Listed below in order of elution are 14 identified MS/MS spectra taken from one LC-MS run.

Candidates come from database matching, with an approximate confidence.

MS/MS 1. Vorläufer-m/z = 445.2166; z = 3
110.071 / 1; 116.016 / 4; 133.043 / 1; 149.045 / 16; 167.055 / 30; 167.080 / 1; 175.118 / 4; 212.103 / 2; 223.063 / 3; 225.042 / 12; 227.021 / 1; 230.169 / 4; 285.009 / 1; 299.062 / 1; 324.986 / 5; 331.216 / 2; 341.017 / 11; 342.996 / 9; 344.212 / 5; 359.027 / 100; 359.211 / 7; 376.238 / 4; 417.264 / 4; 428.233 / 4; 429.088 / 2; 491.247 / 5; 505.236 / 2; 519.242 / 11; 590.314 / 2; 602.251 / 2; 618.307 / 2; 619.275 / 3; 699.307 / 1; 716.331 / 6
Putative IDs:
- [+229.1629]-EC[+57.0215]VPNSNER, near certain
Formula: C50[13C]4H89N16[15N]O20S
Precursor mass error: -1.1 ppm
Measured neutral mass: 1332.628 Da
Residues whose order the peaks leave open: S6-E8
Peak identities: 133.043 [Imm-C(cam)], 175.118 [y1], 230.169 [cleaved tag], 331.216 [a1], 359.211 [b1], 491.247 [a2], 505.236 [y4], 519.242 [b2], 590.314 [a3], 602.251 [y5-NH3], 618.307 [b3], 619.275 [y5], 699.307 [y6-NH3], 716.331 [y6]

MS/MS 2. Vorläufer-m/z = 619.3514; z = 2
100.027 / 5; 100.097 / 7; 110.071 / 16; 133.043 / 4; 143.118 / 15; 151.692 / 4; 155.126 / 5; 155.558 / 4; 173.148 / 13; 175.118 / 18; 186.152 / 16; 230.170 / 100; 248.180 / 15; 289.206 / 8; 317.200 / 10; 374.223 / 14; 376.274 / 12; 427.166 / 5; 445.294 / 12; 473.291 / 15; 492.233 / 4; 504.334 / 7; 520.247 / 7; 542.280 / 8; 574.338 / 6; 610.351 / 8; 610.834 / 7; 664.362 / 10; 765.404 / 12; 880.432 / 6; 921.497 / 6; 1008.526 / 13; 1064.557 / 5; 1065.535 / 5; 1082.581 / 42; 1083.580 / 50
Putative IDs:
- [+229.1629]-SGVTC[+57.0215]QK[+229.1629], near certain
Formula: C46[13C]8H94N12[15N]2O16S
Precursor mass error: -1.6 ppm
Measured neutral mass: 1236.688 Da
Residues whose order the peaks leave open: none
Peak identities: 133.043 [Imm-C(cam)], 230.170 [cleaved tag], 289.206 [a1], 317.200 [b1], 374.223 [b2], 376.274 [y1], 445.294 [a3], 473.291 [b3], 504.334 [y2], 574.338 [b4], 610.351 [precursor-H2O^2], 610.834 [precursor-NH3^2], 664.362 [y3], 765.404 [y4], 921.497 [y6]

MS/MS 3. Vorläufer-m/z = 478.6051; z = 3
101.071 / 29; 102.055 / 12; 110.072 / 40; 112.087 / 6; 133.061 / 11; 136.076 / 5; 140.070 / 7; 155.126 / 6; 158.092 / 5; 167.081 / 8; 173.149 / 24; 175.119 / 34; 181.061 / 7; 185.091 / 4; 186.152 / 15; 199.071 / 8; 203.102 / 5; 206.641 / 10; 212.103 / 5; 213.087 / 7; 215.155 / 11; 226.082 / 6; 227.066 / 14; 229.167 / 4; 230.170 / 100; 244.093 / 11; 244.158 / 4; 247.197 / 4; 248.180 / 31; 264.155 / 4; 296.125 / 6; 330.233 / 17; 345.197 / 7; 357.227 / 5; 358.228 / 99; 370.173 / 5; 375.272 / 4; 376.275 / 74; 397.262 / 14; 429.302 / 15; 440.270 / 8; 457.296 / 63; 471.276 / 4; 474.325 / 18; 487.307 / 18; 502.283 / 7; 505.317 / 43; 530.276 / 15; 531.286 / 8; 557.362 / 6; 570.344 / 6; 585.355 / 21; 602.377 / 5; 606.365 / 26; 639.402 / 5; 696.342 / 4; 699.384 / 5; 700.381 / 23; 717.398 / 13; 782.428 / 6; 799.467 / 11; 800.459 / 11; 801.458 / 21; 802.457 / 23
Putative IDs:
- [+229.1629]-QVQDQTEK[+229.1629], near certain
Formula: C55[13C]8H106N14[15N]2O21
Precursor mass error: +0.5 ppm
Measured neutral mass: 1432.793 Da
Residues whose order the peaks leave open: none
Peak identities: 101.071 [Imm-Q], 102.055 [Imm-E], 230.170 [cleaved tag], 244.093 [internal-QD], 244.158 [y2-H2O^2], 330.233 [a1], 358.228 [b1], 376.275 [y1], 429.302 [a2], 440.270 [b2-NH3], 457.296 [b2], 487.307 [y2-H2O], 505.317 [y2], 530.276 [y7-NH3^2], 557.362 [a3], 585.355 [b3], 606.365 [y3], 700.381 [b4], 717.398 [y4-NH3]

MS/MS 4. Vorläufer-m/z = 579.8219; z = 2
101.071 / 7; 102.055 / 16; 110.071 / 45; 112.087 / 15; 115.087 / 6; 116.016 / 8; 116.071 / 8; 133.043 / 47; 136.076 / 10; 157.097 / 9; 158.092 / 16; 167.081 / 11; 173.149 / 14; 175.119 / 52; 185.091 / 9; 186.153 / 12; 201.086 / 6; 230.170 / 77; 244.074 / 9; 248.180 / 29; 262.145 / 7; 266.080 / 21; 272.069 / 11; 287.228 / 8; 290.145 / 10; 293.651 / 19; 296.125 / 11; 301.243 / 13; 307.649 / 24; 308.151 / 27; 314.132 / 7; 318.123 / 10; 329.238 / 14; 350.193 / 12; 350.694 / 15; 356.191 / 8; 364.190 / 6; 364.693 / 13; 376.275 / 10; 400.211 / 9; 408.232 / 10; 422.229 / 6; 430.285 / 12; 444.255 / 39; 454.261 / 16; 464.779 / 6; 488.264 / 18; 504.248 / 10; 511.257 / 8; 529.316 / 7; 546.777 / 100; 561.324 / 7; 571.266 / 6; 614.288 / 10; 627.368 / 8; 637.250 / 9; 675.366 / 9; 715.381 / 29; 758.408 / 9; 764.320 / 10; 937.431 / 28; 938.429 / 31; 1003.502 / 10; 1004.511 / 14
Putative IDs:
- [+229.1629]-GLEADAPTR, very likely
Formula: C46[13C]4H84N13[15N]O17
Precursor mass error: +4.2 ppm
Measured neutral mass: 1157.629 Da
Residues whose order the peaks leave open: G1-E3, A4-D5, A6-T8
Peak identities: 102.055 [Imm-E], 112.087 [Imm-R-NH3], 158.092 [y1-NH3], 175.119 [y1], 230.170 [cleaved tag], 356.191 [y3-NH3], 444.255 [y4], 529.316 [b3], 715.381 [b5]

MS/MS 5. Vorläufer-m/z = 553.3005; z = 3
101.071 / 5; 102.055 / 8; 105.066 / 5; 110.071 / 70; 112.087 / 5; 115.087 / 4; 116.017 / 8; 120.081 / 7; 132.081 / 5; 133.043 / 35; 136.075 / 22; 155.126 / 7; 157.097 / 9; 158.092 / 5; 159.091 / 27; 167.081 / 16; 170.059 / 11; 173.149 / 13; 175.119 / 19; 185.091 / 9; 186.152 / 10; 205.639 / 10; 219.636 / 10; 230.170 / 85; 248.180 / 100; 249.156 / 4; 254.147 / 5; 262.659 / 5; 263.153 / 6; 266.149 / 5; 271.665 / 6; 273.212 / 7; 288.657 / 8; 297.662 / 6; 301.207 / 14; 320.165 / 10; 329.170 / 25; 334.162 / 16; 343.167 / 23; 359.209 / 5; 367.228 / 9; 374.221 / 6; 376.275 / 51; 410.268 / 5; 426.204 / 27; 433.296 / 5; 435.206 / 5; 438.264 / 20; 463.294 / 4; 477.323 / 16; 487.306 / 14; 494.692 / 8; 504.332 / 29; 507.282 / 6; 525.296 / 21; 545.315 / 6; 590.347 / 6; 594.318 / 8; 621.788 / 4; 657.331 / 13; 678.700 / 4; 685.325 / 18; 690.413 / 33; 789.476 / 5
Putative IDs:
- [+229.1629]-AHSC[+57.0215]PSVWQK[+229.1629], near certain
Formula: C68[13C]8H118N18[15N]2O19S
Precursor mass error: -0.9 ppm
Measured neutral mass: 1656.880 Da
Residues whose order the peaks leave open: P5-S6
Peak identities: 101.071 [Imm-Q], 110.071 [Imm-H], 133.043 [Imm-C(cam)], 157.097 [internal-PS-CO], 159.091 [Imm-W], 167.081 [internal-PS-H2O], 185.091 [internal-PS], 219.636 [b2^2], 230.170 [cleaved tag], 254.147 [b3-H2O^2], 263.153 [b3^2], 273.212 [a1], 301.207 [b1], 334.162 [b4-H2O^2], 343.167 [b4^2], 376.275 [y1], 410.268 [a2], 426.204 [b6-H2O^2], 435.206 [b6^2], 438.264 [b2], 487.306 [y2-NH3], 504.332 [y2], 507.282 [b3-H2O], 525.296 [b3], 657.331 [a4], 685.325 [b4], 690.413 [y3], 789.476 [y4]

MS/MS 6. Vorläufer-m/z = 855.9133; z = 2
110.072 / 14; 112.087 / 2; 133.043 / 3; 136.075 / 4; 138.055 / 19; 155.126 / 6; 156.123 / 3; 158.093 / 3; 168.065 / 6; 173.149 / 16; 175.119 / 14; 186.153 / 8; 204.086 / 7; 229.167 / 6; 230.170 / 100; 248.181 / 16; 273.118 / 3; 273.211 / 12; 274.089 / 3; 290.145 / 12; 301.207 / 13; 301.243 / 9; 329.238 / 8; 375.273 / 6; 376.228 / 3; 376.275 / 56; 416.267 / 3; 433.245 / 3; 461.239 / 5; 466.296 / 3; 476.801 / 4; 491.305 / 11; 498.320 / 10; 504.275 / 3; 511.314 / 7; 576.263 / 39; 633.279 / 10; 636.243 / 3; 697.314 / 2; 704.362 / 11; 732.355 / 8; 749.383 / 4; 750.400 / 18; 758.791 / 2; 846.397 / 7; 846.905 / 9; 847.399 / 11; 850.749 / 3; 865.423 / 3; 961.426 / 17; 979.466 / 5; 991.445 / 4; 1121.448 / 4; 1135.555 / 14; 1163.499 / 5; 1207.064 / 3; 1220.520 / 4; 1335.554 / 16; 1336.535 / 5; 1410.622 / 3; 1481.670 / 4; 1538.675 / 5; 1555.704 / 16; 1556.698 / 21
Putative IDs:
- [+229.1629]-AC[+57.0215]DGVNDC[+57.0215]VDK[+229.1629], near certain
Formula: C63[13C]8H117N17[15N]2O25S2
Precursor mass error: +0.1 ppm
Measured neutral mass: 1709.812 Da
Residues whose order the peaks leave open: none
Peak identities: 133.043 [Imm-C(cam)], 230.170 [cleaved tag], 273.211 [a1], 301.207 [b1], 376.275 [y1], 433.245 [a2], 461.239 [b2], 491.305 [y2], 576.263 [b3], 633.279 [b4], 697.314 [y10-NH3^2], 704.362 [a5], 732.355 [b5], 750.400 [y4], 846.397 [b6], 846.905 [precursor-H2O^2], 847.399 [precursor-NH3^2], 865.423 [y5], 961.426 [b7], 979.466 [y6], 1121.448 [b8], 1135.555 [y8], 1220.520 [b9], 1335.554 [b10], 1410.622 [y10]

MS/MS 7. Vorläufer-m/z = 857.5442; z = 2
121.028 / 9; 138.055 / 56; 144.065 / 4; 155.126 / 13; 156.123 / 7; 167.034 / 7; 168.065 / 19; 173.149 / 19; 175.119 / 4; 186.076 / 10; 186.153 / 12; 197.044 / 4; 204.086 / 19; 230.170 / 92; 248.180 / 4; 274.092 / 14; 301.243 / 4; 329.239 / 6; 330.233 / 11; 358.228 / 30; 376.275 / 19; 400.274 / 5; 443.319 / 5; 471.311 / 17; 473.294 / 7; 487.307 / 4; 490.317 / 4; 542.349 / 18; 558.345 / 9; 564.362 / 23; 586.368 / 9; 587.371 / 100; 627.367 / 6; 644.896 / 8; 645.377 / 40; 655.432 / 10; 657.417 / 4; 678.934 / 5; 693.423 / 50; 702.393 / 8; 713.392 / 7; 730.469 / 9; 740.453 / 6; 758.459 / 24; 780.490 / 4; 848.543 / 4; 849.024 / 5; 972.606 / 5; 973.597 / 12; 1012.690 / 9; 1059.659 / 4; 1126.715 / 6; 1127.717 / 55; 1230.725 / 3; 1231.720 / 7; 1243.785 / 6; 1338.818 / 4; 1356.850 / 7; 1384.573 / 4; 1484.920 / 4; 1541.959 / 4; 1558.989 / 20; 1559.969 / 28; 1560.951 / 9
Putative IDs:
- [+229.1629]-QLALK[+229.1629]DPNK[+229.1629], near certain
Formula: C69[13C]12H139N16[15N]3O20
Precursor mass error: -1.1 ppm
Measured neutral mass: 1713.074 Da
Residues whose order the peaks leave open: none
Peak identities: 230.170 [cleaved tag], 330.233 [a1], 358.228 [b1], 376.275 [y1], 443.319 [a2], 471.311 [b2], 473.294 [y2-NH3], 490.317 [y2], 542.349 [b3], 564.362 [b6^2], 587.371 [y3], 655.432 [b4], 678.934 [y8^2], 702.393 [y4], 848.543 [precursor-H2O^2], 849.024 [precursor-NH3^2], 1012.690 [b5], 1059.659 [y5], 1127.717 [b6], 1243.785 [y7], 1338.818 [b8], 1356.850 [y8]

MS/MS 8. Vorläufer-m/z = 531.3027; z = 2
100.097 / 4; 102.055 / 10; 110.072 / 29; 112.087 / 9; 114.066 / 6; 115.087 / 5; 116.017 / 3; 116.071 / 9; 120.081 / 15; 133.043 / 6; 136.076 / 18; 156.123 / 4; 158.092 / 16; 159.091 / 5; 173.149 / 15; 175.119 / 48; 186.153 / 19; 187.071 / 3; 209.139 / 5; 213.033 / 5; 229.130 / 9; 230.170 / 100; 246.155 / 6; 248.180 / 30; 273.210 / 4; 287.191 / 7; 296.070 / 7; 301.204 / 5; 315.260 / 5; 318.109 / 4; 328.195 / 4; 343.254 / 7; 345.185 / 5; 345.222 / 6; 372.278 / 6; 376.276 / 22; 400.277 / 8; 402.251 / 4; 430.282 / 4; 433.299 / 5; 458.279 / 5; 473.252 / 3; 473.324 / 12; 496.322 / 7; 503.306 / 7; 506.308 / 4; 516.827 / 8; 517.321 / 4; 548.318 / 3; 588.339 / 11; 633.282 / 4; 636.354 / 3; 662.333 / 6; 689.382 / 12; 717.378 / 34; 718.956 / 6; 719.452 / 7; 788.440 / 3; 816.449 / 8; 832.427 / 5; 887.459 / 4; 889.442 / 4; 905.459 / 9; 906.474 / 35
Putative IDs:
- [+229.1629]-GLMGEVAR, near certain
Formula: C42[13C]4H81N12[15N]O13S
Precursor mass error: +0.6 ppm
Measured neutral mass: 1060.591 Da
Residues whose order the peaks leave open: M3-G4
Peak identities: 102.055 [Imm-E], 112.087 [Imm-R-NH3], 158.092 [y1-NH3], 175.119 [y1], 229.130 [y2-NH3], 230.170 [cleaved tag], 246.155 [y2], 287.191 [b1], 318.109 [internal-MGE], 328.195 [y3-NH3], 345.222 [y3], 372.278 [a2], 400.277 [b2], 588.339 [b4], 662.333 [y6], 689.382 [a5], 717.378 [b5], 816.449 [b6]

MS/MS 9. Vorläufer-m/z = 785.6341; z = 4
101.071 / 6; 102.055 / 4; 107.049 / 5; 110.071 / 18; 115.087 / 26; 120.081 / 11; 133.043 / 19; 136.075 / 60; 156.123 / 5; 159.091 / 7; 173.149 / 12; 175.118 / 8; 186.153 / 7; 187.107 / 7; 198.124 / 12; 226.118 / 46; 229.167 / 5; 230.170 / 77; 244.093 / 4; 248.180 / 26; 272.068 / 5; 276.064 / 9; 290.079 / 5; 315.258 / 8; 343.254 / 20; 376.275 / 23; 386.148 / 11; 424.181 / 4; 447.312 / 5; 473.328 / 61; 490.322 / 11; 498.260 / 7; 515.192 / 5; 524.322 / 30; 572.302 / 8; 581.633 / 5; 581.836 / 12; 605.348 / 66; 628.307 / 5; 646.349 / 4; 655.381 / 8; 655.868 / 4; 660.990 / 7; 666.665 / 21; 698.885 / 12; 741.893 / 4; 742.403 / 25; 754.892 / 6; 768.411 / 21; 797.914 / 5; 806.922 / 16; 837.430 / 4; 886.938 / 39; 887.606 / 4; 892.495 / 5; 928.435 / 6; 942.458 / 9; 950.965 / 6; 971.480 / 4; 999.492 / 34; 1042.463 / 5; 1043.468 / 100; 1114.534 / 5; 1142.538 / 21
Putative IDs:
- [+229.1629]-LFDYC[+57.0215]DVPQC[+57.0215]ESSFDC[+57.0215]GK[+229.1629]PK[+229.1629], near certain
Formula: C129[13C]12H214N29[15N]3O42S3
Precursor mass error: +0.1 ppm
Measured neutral mass: 3138.507 Da
Residues whose order the peaks leave open: S13-F14, G17-K18
Peak identities: 101.071 [Imm-Q], 102.055 [Imm-E], 120.081 [Imm-F], 133.043 [Imm-C(cam)], 136.075 [Imm-Y], 198.124 [internal-PQ-CO], 226.118 [internal-PQ], 230.170 [cleaved tag], 272.068 [internal-C[+57.0215]E-H2O], 276.064 [internal-C[+57.0215]D], 290.079 [internal-C[+57.0215]E], 315.258 [a1], 343.254 [b1], 376.275 [y1], 386.148 [internal-PQC[+57.0215]], 473.328 [y2], 490.322 [b2], 515.192 [internal-PQC[+57.0215]E], 524.322 [y5^2], 581.836 [y6^2], 605.348 [b3], 666.665 [y13^3], 698.885 [y8^2], 742.403 [y9^2], 768.411 [b4], 797.914 [y10-H2O^2], 806.922 [y10^2], 886.938 [y11^2], 887.606 [y4], 928.435 [b5], 942.458 [y12-NH3^2], 950.965 [y12^2], 999.492 [y13^2], 1043.468 [b6], 1142.538 [b7]

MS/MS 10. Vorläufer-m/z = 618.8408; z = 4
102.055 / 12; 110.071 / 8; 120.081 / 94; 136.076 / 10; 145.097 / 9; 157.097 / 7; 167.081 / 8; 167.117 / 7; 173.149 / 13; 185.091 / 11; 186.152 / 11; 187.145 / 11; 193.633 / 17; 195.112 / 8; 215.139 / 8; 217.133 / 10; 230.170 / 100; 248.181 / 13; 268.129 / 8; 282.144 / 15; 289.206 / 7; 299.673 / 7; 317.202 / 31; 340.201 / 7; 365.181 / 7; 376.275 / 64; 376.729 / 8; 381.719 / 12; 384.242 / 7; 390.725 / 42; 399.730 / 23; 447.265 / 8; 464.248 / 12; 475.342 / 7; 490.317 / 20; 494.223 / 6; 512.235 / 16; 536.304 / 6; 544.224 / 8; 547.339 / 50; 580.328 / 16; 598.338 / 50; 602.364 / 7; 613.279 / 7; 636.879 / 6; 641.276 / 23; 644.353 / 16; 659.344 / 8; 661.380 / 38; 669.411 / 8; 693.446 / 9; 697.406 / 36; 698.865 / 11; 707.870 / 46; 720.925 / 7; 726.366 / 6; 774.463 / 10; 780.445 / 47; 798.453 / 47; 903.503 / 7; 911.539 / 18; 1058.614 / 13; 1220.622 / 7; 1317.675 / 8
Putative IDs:
- [+229.1629]-SPPSVTLFPPSTEELNGNK[+229.1629], near certain
Formula: C105[13C]8H180N24[15N]2O35
Precursor mass error: +1.1 ppm
Measured neutral mass: 2471.334 Da
Residues whose order the peaks leave open: P2-S4, S11-E13
Peak identities: 102.055 [Imm-E], 120.081 [Imm-F], 157.097 [internal-PS-CO], 167.081 [internal-PS-H2O], 167.117 [internal-PP-CO], 185.091 [internal-PS], 187.145 [internal-TL-CO], 195.112 [internal-PP], 215.139 [internal-TL], 230.170 [cleaved tag], 282.144 [internal-PPS], 289.206 [a1], 317.202 [b1], 376.275 [y1], 490.317 [y2], 512.235 [internal-PPSTE], 544.224 [internal-PSTEE], 547.339 [y3], 580.328 [b4-H2O], 598.338 [b4], 641.276 [internal-PPSTEE], 644.353 [y4-NH3], 659.344 [y10^2], 661.380 [y4], 669.411 [a5], 697.406 [b5], 698.865 [y11-H2O^2], 707.870 [y11^2], 774.463 [y5], 780.445 [b6-H2O], 798.453 [b6], 903.503 [y6], 911.539 [b7], 1058.614 [b8], 1220.622 [y9], 1317.675 [y10]

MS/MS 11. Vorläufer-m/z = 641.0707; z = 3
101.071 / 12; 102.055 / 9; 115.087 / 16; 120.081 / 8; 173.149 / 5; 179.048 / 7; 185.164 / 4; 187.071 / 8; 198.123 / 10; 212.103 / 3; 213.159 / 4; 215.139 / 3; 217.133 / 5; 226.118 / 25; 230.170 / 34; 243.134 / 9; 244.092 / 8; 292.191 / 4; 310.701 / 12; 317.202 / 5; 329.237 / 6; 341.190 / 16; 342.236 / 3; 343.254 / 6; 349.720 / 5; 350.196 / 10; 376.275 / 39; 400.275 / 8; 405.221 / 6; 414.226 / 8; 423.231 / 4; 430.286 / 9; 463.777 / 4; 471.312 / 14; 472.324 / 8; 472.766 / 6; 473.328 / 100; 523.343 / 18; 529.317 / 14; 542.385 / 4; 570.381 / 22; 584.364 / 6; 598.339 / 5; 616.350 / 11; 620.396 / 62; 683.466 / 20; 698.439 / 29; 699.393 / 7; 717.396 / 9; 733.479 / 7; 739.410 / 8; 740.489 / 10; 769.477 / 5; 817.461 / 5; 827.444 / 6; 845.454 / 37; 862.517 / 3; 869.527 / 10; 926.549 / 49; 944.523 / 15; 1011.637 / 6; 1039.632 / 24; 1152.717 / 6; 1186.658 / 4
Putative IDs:
- [+229.1629]-LQVLGEGLLAPQPK[+229.1629], near certain
Formula: C83[13C]8H155N19[15N]2O23
Precursor mass error: +4.6 ppm
Measured neutral mass: 1920.190 Da
Residues whose order the peaks leave open: P11-Q12
Peak identities: 101.071 [Imm-Q], 102.055 [Imm-E], 185.164 [internal-VL-CO], 187.071 [internal-GE], 198.123 [internal-PQ-CO], 213.159 [internal-VL], 226.118 [internal-PQ], 230.170 [cleaved tag], 244.092 [internal-GEG], 343.254 [b1], 349.720 [y4^2], 376.275 [y1], 471.312 [b2], 473.328 [y2], 542.385 [a3], 570.381 [b3], 584.364 [y3-NH3], 683.466 [b4], 698.439 [y4], 740.489 [b5], 769.477 [y5], 869.527 [b6], 926.549 [b7], 1011.637 [a8], 1039.632 [b8], 1152.717 [b9]
Apparently also in the isolation window: [+229.1629]-VAESTQVLELPFK[+229.1629], 3+, precursor 640.38. Ions: 400.275 [b2], 523.343 [y2], 529.317 [b3], 616.350 [b4], 620.396 [y3], 717.396 [b5], 733.479 [y4], 845.454 [b6], 862.517 [y5], 944.523 [b7]

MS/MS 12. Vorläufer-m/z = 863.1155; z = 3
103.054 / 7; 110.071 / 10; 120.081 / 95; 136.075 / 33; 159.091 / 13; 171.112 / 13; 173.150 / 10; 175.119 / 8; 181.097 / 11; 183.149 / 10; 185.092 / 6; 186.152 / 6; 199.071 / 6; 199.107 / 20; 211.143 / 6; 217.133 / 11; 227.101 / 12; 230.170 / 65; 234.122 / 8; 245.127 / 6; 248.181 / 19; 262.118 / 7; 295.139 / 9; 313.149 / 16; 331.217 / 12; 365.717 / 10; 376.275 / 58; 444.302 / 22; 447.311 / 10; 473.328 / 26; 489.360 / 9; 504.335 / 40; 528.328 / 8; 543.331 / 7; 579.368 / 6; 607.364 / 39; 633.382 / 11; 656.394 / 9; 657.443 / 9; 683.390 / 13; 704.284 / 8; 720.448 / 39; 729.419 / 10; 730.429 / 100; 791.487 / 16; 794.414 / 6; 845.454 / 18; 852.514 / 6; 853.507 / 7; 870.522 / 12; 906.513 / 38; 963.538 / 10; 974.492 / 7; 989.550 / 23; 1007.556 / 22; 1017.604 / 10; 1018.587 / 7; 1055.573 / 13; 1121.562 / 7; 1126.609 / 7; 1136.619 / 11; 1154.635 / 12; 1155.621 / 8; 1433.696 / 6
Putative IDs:
- [+229.1629]-TLYLADTFPTNFEDPEGAK[+229.1629], near certain
Formula: C113[13C]8H181N23[15N]2O37
Precursor mass error: -0.5 ppm
Measured neutral mass: 2586.325 Da
Residues whose order the peaks leave open: P9-N11
Peak identities: 120.081 [Imm-F], 136.075 [Imm-Y], 171.112 [internal-PT-CO], 181.097 [internal-PT-H2O], 199.107 [internal-PT], 217.133 [internal-FP-CO], 227.101 [internal-PE], 230.170 [cleaved tag], 234.122 [internal-NF-CO], 245.127 [internal-FP], 262.118 [internal-NF], 295.139 [internal-PTN-H2O], 313.149 [internal-PTN], 331.217 [b1], 365.717 [y5^2], 376.275 [y1], 444.302 [b2], 447.311 [y2], 504.335 [y3], 579.368 [a3], 607.364 [b3], 633.382 [y4], 704.284 [internal-PTNFED], 720.448 [b4], 730.429 [y5], 791.487 [b5], 845.454 [y6], 906.513 [b6], 974.492 [y7], 989.550 [b7-H2O], 1007.556 [b7], 1121.562 [y8], 1136.619 [b8-H2O], 1154.635 [b8], 1433.696 [y11]

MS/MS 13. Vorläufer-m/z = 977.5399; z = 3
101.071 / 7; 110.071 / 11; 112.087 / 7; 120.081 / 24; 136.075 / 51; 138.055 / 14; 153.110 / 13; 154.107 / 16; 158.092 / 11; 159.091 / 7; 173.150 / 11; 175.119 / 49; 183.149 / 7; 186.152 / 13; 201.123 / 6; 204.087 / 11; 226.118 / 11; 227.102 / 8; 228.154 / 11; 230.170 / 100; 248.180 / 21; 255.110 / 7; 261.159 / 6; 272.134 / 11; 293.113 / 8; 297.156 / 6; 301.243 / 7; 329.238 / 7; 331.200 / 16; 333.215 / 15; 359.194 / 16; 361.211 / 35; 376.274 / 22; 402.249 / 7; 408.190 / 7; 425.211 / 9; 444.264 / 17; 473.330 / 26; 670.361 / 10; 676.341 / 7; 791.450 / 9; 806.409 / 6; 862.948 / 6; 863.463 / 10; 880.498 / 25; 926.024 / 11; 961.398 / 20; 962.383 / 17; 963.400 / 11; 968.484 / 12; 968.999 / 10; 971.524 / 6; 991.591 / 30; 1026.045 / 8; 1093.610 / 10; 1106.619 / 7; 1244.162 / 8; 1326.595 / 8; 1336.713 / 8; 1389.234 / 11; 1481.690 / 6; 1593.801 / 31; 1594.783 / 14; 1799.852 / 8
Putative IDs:
- [+229.1629]-VDFSLSSDRDFILLNVPIPQAQAR, very likely
Formula: C129[13C]4H213N34[15N]O39
Precursor mass error: +3.9 ppm
Measured neutral mass: 2929.598 Da
Residues whose order the peaks leave open: F3-L5, S6-D8, R9-D10, F11-I12, N15-V16, P17-I18, P19-A23
Peak identities: 101.071 [Imm-Q], 112.087 [Imm-R-NH3], 120.081 [Imm-F], 158.092 [y1-NH3], 175.119 [y1], 230.170 [cleaved tag], 297.156 [internal-PQA], 301.243 [a1], 329.238 [b1], 425.211 [internal-PQAQ], 444.264 [b2], 670.361 [y6], 676.341 [b10^2], 791.450 [b5], 806.409 [b12^2], 862.948 [b13^2], 863.463 [y8-NH3], 880.498 [y8], 926.024 [y16^2], 971.524 [precursor-H2O^3], 1026.045 [b16^2], 1093.610 [y10], 1244.162 [y22^2], 1481.690 [b11-NH3], 1593.801 [b12-H2O], 1594.783 [b12-NH3]

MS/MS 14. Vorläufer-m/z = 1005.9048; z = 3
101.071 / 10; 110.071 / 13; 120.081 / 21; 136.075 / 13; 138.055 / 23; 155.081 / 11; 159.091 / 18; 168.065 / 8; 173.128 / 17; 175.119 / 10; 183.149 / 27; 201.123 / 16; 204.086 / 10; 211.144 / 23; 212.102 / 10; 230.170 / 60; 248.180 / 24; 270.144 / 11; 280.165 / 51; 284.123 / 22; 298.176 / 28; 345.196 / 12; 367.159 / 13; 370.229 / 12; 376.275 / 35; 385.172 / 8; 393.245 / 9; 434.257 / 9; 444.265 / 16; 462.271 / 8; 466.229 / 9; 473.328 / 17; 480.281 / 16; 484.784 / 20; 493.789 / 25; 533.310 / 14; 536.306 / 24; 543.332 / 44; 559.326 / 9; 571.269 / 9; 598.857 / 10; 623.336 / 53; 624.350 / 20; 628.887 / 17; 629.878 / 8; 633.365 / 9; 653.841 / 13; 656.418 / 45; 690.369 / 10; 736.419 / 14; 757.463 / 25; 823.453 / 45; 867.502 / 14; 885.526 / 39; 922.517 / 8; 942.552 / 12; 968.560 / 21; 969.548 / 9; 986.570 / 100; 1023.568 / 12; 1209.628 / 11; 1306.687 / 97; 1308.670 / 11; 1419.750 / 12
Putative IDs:
- [+229.1629]-DVVLTQTPLSLSVIPGETVTISC[+57.0215]K[+229.1629], very likely
Formula: C128[13C]8H233N29[15N]2O42S
Precursor mass error: -1.8 ppm
Measured neutral mass: 3014.693 Da
Residues whose order the peaks leave open: P8-T20
Peak identities: 101.071 [Imm-Q], 230.170 [cleaved tag], 280.165 [internal-PLS-H2O], 284.123 [internal-PGE], 298.176 [internal-PLS], 345.196 [b1], 376.275 [y1], 385.172 [internal-PGET], 444.265 [b2], 536.306 [y2], 543.332 [b3], 623.336 [y3], 656.418 [b4], 736.419 [y4], 757.463 [b5], 867.502 [b6-H2O], 885.526 [b6], 968.560 [b7-H2O], 969.548 [b7-NH3], 986.570 [b7]

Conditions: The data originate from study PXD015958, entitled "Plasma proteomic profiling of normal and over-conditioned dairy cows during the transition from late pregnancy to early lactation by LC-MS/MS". Sampled organism(s): Bos taurus. Sample conditions: strain: Holstein; material: blood plasma. The peptides result from digestion with trypsin. Spectra were acquired on Q Exactive Plus.